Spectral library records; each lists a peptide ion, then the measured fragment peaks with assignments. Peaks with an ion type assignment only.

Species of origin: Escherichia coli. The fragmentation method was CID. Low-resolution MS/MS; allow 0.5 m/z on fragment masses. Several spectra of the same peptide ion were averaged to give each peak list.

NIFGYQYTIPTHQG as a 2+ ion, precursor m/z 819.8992
341.00 5 y3+
521.20 3 y5-H2O+
539.10 100 y5+
652.30 10 y6+
653.40 3 y6+ 13C
706.50 10 y12++
753.30 5 y7+
754.20 2 y7+ 13C
886.20 2 b7+
887.20 2 b7+ 13C
970.30 3 b8-NH3+
971.30 1 b8-NH3+ 13C
987.30 6 b8+
988.30 3 b8+ 13C
1044.30 2 y9+
1045.40 2 y9+ 13C
1082.40 25 b9-H2O+
1100.30 54 b9+
1101.30 30 b9+ 13C
1264.50 4 y11+
1265.50 2 y11+ 13C
1411.50 2 y12+
1412.40 2 y12+ 13C
Posterior probability: 0.99

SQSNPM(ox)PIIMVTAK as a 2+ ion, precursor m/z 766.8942
319.30 6 y3+
399.10 11 b4-H2O+
417.00 8 b4+
497.00 2 b5-NH3+
514.10 2 b5+
549.20 28 y5+
550.10 7 y5+ 13C
558.90 59 y10++
616.10 11 y11++
643.20 4 b6-H2O+
661.40 8 b6+
662.40 10 y6+
663.30 3 y6+ 13C
871.50 3 b8+
872.60 47 y8+
873.50 20 y8+ 13C
966.40 3 b9-H2O+
967.40 8 b9-NH3+
968.40 4 b9-NH3+ 13C
984.40 13 b9+
985.50 5 b9+ 13C
1019.60 4 y9+
1020.70 3 y9+ 13C
1099.50 4 y10-NH3+
1116.50 100 y10+
1117.50 49 y10+ 13C
1214.50 6 b11+
1215.50 4 b11+ 13C
1230.60 10 y11+
1231.60 7 y11+ 13C
1297.60 2 b12-H2O+
1315.50 2 b12+
1317.60 17 y12+
1318.60 8 y12+ 13C
1386.50 3 b13+
Posterior probability: 0.99

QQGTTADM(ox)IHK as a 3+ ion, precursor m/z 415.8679
147.10 4 y1+
240.10 18 b2-NH3+
272.70 13 y4++
284.30 5 y2+
365.90 17 y6++
380.30 11 y3-NH3+
466.80 9 y8++
486.30 18 y9-H2O++
495.30 100 y9++
498.30 9 b5-H2O+
541.30 21 b10-H2O++
544.30 6 y4+
587.20 4 b6+
659.30 10 y5+
730.50 5 y6+
Posterior probability: 0.99

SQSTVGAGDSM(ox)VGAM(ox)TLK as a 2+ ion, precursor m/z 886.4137
485.20 9 b5-H2O+ or y9++
508.20 5 y4+
542.20 3 b6-H2O+
560.20 3 b6+
579.30 6 y5+
580.20 3 y5+ 13C
613.30 10 b7-H2O+
631.30 3 b7+
636.20 25 y6+
735.40 17 y7+ or y15++
779.00 17 y16++
969.40 22 y9+
970.50 9 y9+ 13C
1084.30 12 y10+
1085.50 5 y10+ 13C
1118.30 5 b12-H2O+
1119.40 6 b12-NH3+
1123.50 6 y11-H2O+
1136.50 7 b12+
1137.30 4 b12+ 13C
1141.40 64 y11+
1142.30 33 y11+ 13C
1212.40 16 y12+
1213.40 11 y12+ 13C
1246.40 4 b14-H2O+
1251.40 6 y13-H2O+
1252.30 5 y13-H2O+ 13C
1264.40 4 b14+
1269.30 100 y13+
1270.40 44 y13+ 13C
1368.60 8 y14+
1369.50 8 y14+ 13C
1393.40 3 b15-H2O+
1411.40 4 b15+
1469.60 2 y15+
1494.50 3 b16-H2O+
1556.70 5 y16+
1557.50 2 y16+ 13C
1607.50 4 b17-H2O+
1625.60 7 b17+
1626.50 4 b17+ 13C
Posterior probability: 0.99

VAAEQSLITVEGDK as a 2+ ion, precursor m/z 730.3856
319.20 10 y3+
448.30 24 y4+
449.30 5 y4+ 13C
499.30 10 b5+
529.30 5 y5-H2O+
547.30 23 y5+
548.40 6 y5+ 13C
568.30 7 b6-H2O+
586.40 5 b6+
648.40 100 y6+
649.40 18 y6+ 13C
681.40 12 b7-H2O+
761.40 82 y7+
762.40 25 y7+ 13C
794.50 10 b8-H2O+
812.40 27 b8+
813.40 12 b8+ 13C
874.50 33 y8+
875.60 14 y8+ 13C
913.40 5 b9+
961.50 71 y9+
962.50 23 y9+ 13C
995.60 9 b10-NH3+
1012.40 8 b10+
1072.60 13 y10-NH3+
1073.60 5 y10-NH3+ 13C
1089.50 39 y10+
1090.60 19 y10+ 13C
1123.60 4 b11-H2O+
1141.50 7 b11+
1142.50 6 b11+ 13C
1218.50 12 y11+
1219.60 8 y11+ 13C
1289.60 17 y12+
1290.40 10 y12+ 13C
1313.60 5 b13+
Posterior probability: 0.99

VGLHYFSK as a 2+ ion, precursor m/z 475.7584
147.10 4 y1+
234.20 10 y2+
341.20 45 y5++
381.30 14 y3+
382.30 4 y3+ 13C
397.90 50 y6++
407.30 19 b4+
426.40 100 y7++
526.30 14 y4-H2O+
542.30 9 a5+
544.20 72 y4+
545.30 18 y4+ 13C
570.30 17 b5+
571.30 5 b5+ 13C
681.30 76 y5+
682.40 22 y5+ 13C
717.40 23 b6+
718.40 8 b6+ 13C
786.40 10 b7-H2O+
794.40 14 y6+
795.50 7 y6+ 13C
804.40 22 b7+
805.50 6 b7+ 13C
851.40 29 y7+
852.50 10 y7+ 13C
Posterior probability: 0.99